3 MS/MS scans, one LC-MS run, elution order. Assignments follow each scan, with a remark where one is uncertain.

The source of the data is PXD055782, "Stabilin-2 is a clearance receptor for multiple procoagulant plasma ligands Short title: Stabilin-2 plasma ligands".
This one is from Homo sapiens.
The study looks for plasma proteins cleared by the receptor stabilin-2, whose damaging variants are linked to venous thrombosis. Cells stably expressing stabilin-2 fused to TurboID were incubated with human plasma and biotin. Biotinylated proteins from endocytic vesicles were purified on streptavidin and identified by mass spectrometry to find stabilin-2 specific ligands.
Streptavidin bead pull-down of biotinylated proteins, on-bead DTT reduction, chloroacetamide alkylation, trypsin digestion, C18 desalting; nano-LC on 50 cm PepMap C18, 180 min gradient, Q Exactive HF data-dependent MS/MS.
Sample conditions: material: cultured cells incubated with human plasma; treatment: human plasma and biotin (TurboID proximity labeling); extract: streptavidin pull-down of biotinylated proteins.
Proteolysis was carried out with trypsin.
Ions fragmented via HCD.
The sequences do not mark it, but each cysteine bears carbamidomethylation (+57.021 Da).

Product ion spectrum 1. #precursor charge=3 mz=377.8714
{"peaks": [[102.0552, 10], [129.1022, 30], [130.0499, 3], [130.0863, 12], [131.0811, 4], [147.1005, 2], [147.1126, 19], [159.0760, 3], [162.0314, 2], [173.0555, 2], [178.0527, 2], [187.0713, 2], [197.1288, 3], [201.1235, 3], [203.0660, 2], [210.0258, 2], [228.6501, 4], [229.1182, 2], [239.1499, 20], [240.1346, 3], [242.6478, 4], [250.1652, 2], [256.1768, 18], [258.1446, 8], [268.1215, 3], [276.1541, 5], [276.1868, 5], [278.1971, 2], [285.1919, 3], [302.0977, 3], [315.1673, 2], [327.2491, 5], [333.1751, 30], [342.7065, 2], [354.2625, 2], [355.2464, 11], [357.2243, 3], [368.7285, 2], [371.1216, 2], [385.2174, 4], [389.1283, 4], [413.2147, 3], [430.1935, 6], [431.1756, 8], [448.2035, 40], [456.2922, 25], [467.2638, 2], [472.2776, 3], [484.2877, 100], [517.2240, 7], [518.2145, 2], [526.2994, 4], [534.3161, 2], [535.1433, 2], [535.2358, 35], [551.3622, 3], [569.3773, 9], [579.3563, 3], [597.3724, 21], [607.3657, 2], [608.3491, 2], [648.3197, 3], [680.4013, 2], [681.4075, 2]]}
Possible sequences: unassigned
Measured neutral mass: 1130.592 Da

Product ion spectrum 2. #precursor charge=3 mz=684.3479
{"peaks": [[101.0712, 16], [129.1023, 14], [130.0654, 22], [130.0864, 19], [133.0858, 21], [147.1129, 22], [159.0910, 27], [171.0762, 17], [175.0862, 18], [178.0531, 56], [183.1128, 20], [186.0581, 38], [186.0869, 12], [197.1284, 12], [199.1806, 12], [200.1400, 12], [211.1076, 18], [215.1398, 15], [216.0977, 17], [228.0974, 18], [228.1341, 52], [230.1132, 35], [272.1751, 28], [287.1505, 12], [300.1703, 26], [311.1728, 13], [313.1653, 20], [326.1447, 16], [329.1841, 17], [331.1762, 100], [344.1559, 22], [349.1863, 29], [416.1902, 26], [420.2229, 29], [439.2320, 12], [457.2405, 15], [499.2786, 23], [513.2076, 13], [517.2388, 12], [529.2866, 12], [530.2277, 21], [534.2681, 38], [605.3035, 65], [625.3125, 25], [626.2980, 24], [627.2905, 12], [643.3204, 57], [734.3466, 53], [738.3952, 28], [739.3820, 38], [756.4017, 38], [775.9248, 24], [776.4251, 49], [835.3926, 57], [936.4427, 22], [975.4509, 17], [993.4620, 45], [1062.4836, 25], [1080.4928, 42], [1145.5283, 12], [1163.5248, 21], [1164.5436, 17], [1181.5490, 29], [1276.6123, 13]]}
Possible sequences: not identified
Measured neutral mass: 2050.022 Da

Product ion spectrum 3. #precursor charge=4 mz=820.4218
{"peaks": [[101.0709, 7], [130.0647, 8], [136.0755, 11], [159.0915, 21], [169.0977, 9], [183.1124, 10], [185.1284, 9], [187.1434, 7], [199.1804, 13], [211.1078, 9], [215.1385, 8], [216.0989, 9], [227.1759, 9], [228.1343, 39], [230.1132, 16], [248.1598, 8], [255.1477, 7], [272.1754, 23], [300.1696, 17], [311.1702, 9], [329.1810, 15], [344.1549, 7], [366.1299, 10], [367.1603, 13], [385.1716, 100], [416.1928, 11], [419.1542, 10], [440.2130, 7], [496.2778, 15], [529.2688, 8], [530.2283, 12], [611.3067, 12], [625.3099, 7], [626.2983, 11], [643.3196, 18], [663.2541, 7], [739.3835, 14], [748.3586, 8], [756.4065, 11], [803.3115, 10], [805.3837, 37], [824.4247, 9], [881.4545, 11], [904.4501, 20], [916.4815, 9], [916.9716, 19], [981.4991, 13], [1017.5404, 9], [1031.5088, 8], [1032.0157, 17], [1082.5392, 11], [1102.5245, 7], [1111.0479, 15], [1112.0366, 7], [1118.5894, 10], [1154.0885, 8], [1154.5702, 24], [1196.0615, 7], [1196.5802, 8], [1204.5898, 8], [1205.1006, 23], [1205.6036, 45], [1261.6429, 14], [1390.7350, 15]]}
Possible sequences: no peptide assigned
Measured neutral mass: 3277.658 Da